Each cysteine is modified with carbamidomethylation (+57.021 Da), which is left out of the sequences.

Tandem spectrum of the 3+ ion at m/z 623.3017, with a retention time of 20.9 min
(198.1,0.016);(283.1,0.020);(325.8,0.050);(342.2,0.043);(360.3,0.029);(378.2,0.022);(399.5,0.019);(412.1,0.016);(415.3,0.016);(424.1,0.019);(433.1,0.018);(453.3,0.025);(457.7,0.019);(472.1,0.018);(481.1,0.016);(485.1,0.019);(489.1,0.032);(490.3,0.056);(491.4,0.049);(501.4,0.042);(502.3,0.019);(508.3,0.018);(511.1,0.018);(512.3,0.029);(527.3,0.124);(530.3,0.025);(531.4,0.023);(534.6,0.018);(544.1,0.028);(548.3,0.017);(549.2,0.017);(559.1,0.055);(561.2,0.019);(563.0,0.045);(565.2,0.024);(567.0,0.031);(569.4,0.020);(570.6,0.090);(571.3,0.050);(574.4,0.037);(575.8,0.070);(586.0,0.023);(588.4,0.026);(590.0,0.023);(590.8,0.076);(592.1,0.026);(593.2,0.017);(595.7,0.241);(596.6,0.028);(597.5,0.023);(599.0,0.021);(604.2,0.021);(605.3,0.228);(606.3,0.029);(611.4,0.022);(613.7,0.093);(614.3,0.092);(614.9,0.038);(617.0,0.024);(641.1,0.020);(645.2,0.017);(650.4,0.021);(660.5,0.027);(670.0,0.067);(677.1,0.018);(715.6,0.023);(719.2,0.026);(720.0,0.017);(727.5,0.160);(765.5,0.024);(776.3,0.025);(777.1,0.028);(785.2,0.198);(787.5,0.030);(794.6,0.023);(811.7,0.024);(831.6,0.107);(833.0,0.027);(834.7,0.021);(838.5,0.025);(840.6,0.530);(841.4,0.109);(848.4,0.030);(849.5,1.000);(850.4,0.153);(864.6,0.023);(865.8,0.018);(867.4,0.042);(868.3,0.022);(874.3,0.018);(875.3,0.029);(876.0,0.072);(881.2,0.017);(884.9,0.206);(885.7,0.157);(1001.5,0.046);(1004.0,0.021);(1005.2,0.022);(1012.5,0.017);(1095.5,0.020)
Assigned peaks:
490.3 y8^2
530.3 b5
605.3 y10^2
650.4 y5
670.0 y11^2
727.5 y12^2 or b13^2
765.5 y6
785.2 y13^2
840.6 y14-18^2
849.5 y14^2
864.6 y7
884.9 y15^2
Candidate: VAEDDEDDDVDTK[+6.0201]K[+6.0201]QK[+6.0201] (near certain)
Mods: a heavy SILAC label on K13, a heavy SILAC label on K14 and a heavy SILAC label on K16; Calculated monoisotopic mass: 1866.8829 Da; Precursor mass error: +0.2 ppm; Explained intensity: 43%; Backbone bonds with an ion: 9 of 15; Neutral mass: 1866.883 Da

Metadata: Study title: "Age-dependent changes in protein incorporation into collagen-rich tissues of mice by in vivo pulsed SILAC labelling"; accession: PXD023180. Sample from Mus musculus. Cleavage enzyme: trypsin. For these spectra the fragmentation method was CID. The fragment scans are low resolution (about ±0.5 m/z).